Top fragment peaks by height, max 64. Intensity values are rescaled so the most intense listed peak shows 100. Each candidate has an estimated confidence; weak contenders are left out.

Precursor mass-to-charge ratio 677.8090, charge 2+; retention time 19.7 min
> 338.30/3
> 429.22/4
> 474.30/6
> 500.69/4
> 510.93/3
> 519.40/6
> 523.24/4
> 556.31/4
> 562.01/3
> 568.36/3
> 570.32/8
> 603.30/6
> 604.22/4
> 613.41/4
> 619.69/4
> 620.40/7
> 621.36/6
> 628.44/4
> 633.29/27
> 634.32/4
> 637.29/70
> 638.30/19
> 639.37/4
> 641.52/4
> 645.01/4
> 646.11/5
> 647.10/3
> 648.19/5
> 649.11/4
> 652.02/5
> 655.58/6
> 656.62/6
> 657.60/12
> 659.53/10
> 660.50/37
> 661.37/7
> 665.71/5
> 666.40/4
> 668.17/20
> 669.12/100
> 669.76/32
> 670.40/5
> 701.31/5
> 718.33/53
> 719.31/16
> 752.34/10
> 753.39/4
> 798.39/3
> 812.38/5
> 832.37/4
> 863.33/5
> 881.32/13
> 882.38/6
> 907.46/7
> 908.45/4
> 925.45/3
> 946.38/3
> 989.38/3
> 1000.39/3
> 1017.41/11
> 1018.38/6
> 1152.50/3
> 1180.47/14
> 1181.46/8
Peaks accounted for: 338.30 y2 +YR | 523.24 y4 +NA | 637.29 y5 +N | 752.34 y6 +D | 881.32 y7 +E | 474.30 b4 | 603.30 b5 +E | 718.33 b6 +D | 832.37 b7 +N | 946.38 b8 +N | 1017.41 b9 +A | 1180.47 b10 +Y | 863.33 y7-H2O | 701.31 b6-NH3 | 1000.39 b9-NH3 | 989.38 a9 | 1152.50 a10 | 669.12 precursor-H2O 2+ | 669.76 precursor-NH3 2+ | 638.30 y5 isotope | 719.31 b6 isotope | 753.39 y6 isotope | 882.38 y7 isotope | 1018.38 b9 isotope | 1181.46 b10 isotope
Candidates, best first:
#1 GPYREDNNAYR - confident
Mods: none; Monoisotopic mass: 1353.6062 Da; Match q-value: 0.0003; Observed mass: 1353.603 Da

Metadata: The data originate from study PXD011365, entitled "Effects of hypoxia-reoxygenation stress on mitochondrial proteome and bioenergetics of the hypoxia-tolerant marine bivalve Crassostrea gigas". Source organism: Magallana gigas. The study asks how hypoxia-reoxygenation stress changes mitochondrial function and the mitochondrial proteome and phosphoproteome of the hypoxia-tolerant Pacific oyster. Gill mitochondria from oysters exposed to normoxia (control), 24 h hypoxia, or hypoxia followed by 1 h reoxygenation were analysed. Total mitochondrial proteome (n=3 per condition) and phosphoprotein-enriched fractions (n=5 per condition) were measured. Sample details: material: gill mitochondria; extract: phosphoprotein-enriched mitochondrial proteins. Peptides were produced with trypsin as the protease. Fragmentation type: CID. Fragment masses are of low resolution, good to about 0.5 m/z.